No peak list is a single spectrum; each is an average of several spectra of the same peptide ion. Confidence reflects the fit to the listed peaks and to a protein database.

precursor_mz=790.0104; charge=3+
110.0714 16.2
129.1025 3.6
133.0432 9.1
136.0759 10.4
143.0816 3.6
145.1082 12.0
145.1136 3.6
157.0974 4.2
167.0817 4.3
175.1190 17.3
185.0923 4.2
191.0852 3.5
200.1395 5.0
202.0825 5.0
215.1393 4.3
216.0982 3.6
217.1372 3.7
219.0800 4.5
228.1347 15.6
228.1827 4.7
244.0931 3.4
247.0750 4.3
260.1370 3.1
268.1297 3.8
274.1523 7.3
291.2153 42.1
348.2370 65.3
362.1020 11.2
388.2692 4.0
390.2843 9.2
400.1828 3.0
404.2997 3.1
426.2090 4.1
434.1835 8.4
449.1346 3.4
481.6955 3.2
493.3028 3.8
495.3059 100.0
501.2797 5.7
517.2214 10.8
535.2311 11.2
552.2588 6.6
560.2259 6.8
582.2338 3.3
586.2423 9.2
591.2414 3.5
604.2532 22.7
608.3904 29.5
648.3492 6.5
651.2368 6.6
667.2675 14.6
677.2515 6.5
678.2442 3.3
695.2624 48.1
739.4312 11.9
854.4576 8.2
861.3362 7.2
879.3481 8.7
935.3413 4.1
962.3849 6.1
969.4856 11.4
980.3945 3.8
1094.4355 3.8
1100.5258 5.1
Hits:
- [+144.1021]-EC[+57.0215]TC[+57.0215]PSTNSSMDDMIFGK[+144.1021], probability 99%
Modified residues: an iTRAQ 4-plex tag on the N-terminus, carbamidomethylation on C2, carbamidomethylation on C4 and an iTRAQ 4-plex tag on K18; Chemical formula: C90[13C]6H154N24[15N]2O35S4; Monoisotopic mass: 2367.0095 Da; Matched intensity: 71%; Bonds covered: 15 of 17; Order taken from the database: P5-S6
Marked peaks: 291.22 = y1+, 348.24 = y2+, 495.31 = y3+, 608.39 = y4+, 739.43 = y5+, 854.46 = y6+, 969.49 = y7+, 1100.53 = y8+, 274.15 = b1+, 434.18 = b2+, 535.23 = b3+, 695.26 = b4+, 879.35 = b6+, 980.39 = b7+, 1094.44 = b8+, 517.22 = b3-H2O+, 677.25 = b4-H2O+, 861.34 = b6-H2O+, 962.38 = b7-H2O+, 667.27 = a4+, 157.10 = internal-PS-CO, 167.08 = internal-PS-H2O, 185.09 = internal-PS, 191.09 = internal-SM-CO, 202.08 = internal-NS, 216.10 = internal-TN, 219.08 = internal-SM, 247.08 = internal-MD, 362.10 = internal-MDD, 400.18 = internal-PSTN, 449.13 = internal-SMDD, 133.04 = immonium C(cam), 145.11 = intact tag, 678.24 = b4-H2O+ iso1

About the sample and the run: The sample comes from Plasmodium falciparum. Peptides were fragmented with HCD.